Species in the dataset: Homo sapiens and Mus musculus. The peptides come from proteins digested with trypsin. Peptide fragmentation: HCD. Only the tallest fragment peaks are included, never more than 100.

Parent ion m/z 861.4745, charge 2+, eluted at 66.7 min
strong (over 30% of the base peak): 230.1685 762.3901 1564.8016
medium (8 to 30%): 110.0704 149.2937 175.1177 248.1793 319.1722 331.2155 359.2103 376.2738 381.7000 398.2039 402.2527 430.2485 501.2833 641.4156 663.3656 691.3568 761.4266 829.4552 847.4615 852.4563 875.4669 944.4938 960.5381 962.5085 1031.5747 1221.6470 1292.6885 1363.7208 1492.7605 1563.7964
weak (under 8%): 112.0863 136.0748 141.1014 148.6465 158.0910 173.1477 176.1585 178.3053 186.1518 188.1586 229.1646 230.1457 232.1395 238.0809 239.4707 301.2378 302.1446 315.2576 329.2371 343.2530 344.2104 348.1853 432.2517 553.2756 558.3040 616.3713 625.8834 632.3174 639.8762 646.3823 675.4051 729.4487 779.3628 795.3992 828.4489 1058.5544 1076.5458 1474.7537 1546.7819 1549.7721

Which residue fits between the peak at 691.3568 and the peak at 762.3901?
Difference 71.0333, in line with alanine (A) (residue mass 71.0371).

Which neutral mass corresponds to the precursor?
Mass (neutral) 1720.934 Da, computed as (m/z − 1.00728) × 2.

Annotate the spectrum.
- y1 +R, 175.1177
- y2 +G, 232.1395
- y3 +S, 319.1722
- y4 +I, 432.2517
- y6 +LT, 646.3823
- y8 +SN, 847.4615
- y9 +I, 960.5381
- y10 +A, 1031.5747
- y11 +W(+3.99), 1221.6470
- y12 +A, 1292.6885
- y13 +A, 1363.7208
- b1 +(+229.16)-E, 359.2103
- b2 +A, 430.2485
- b3 +A, 501.2833
- b4 +W(+3.99), 691.3568
- b5 +A, 762.3901
- b6 +I, 875.4669
- b7 +S, 962.5085
- b8 +N, 1076.5458
- y1-NH3, 158.0910
- y3-NH3, 302.1446
- y8-H2O, 829.4552
- b7-H2O, 944.4938
- a1, 331.2155
- a2, 402.2527
- a4, 663.3656
- p-H2O²⁺, 852.4563
- imm R-NH3, 112.0863
- tag ion, 230.1685

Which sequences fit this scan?
(+229.16)-EAAW(+3.99)AISNLTISGR (good, 90%)

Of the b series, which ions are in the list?
b1, b2, b3, b4, b5, b6, b7 and b8.